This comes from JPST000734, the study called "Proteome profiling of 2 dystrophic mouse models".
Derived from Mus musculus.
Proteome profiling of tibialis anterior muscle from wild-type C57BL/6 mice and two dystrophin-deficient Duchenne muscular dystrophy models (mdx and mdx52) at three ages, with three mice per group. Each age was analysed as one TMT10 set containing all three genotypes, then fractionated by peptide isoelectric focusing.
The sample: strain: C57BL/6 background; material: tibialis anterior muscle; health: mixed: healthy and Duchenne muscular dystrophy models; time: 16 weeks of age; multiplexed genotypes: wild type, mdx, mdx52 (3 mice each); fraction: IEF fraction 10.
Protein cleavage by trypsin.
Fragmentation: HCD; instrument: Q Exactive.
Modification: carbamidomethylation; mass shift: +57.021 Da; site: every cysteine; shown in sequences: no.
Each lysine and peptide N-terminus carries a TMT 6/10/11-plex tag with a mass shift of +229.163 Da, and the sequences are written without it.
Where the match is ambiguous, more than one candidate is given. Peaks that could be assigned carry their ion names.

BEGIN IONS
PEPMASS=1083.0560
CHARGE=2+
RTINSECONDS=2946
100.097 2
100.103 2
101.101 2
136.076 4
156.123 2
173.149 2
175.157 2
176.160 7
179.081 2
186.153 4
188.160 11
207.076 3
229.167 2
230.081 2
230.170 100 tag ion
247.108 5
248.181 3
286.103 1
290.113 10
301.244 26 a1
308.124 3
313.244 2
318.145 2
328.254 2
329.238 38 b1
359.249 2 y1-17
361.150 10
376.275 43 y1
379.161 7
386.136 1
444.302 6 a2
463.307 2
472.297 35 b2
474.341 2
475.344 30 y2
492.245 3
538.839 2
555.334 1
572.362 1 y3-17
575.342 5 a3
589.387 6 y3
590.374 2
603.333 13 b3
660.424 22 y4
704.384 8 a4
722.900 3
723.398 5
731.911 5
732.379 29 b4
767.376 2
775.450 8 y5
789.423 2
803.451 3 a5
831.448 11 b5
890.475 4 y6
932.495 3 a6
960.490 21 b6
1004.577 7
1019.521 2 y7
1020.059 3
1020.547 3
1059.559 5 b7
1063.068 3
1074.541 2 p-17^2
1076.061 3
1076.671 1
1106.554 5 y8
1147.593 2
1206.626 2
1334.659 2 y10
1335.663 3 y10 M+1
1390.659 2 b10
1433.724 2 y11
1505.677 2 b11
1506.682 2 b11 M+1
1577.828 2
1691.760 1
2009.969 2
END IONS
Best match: VE(me)MEVEVSEDDANVK [90%]
Mods: methylation on E2
Monoisotopic mass: 2164.0975 Da
Precursor error: -0.0 ppm
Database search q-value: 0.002
Protein: Myosin-binding protein C, slow-type (Mybpc1, A0A571BEN1)
Location: 346-360
Species: Mus musculus
Measured neutral mass: 2164.097 Da
Residues whose order the peaks leave open: none